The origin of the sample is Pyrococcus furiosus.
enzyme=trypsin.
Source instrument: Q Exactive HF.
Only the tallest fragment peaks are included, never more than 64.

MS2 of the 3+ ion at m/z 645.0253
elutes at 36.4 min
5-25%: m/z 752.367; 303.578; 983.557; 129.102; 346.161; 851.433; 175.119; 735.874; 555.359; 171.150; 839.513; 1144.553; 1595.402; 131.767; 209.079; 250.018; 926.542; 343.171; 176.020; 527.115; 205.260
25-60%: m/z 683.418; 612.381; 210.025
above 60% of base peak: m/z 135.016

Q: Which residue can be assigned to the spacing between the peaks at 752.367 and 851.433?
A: The gap equals 99.066 and corresponds to valine (V), which has a residue mass of 99.068.

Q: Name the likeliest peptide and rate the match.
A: M[Oxidation]KYDVVVVGSGVAGPIVAR
Assignment confidence: 0.99
Other contenders: none in contention

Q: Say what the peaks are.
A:
- y_7, 683.418
- y_6, 612.381
- b_6, 752.367
- y_11, 983.557
- b_7, 851.433
- y_1, 175.119
- y_5, 555.359
- y_9, 839.513
- y_10, 926.542

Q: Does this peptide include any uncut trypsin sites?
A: The missed-cleavage count is 1, with no cut after K2.

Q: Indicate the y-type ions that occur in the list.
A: y1, y5, y6, y7, y9, y10 and y11.

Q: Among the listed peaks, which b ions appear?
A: b6 and b7.